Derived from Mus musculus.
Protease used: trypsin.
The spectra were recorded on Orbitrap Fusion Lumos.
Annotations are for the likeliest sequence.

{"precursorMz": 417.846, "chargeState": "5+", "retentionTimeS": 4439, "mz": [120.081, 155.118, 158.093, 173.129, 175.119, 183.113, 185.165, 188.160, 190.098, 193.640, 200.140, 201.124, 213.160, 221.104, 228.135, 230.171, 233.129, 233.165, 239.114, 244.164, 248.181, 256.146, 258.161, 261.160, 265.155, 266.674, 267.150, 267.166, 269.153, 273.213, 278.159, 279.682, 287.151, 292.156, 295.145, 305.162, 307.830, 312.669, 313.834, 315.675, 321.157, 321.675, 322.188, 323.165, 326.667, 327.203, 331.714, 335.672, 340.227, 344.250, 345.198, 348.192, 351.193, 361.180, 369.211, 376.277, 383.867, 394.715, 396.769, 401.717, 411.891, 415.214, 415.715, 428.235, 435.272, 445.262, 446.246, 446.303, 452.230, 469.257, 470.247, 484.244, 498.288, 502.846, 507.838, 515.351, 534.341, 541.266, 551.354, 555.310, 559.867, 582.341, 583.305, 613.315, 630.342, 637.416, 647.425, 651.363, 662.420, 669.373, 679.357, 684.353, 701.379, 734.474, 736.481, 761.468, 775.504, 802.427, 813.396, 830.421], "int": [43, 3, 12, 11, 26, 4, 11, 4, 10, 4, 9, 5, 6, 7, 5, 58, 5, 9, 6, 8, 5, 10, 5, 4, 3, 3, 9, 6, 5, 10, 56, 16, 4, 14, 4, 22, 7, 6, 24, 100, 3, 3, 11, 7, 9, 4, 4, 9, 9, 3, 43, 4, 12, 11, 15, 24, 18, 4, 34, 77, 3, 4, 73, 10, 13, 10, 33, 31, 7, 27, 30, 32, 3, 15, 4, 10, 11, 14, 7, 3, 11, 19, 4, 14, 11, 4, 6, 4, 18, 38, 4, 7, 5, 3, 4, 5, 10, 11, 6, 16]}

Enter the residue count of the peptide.
The peptide has 13 residues.

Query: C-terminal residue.
Residue: lysine (K).

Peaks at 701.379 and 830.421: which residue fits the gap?
The residue mass of glutamate (E) is 129.043, which matches the gap of 129.042.

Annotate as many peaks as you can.
y1+ +K[+229.1629] at 376.277; y3++ +FR at 340.227; y4++ +L at 396.769; y5++ +V at 446.303; y6++ +L at 502.846; y7++ +N at 559.867; b1++ +[+229.1629]-R at 193.640; b2++ +E at 258.161; b3+ +D at 630.342; b3++ at 315.675; b4+ +A at 701.379; b4++ at 351.193; b5+ +E at 830.421; b5++ at 415.715; b6++ +H at 484.244; b6+++ at 323.165; b7++ +N at 541.266; b7+++ at 361.180; y2-NH3+ at 515.351; y3-NH3+ at 662.420; y3-NH3++ at 331.714; y4-NH3+ at 775.504; y7-NH3++ at 551.354; b2-NH3+ at 498.288; b3-NH3+ at 613.315; b4-NH3+ at 684.353; b5-NH3+ at 813.396; a5+ at 802.427; int NLV at 327.203; imm. F at 120.081; cleaved tag at 230.171

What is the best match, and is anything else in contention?
[+229.1629]-REDAEHNLVLFRK[+229.1629]
Probability: 99%
Probably mixed in: [+229.1629]-DTHSLFFR, charge 3, m/z 417.90; its peaks: y1+ at 175.119; y2+ at 322.188; b2+ at 446.246; y3+ at 469.257; y4+ at 582.341; b3+ at 583.305; y5+ at 669.373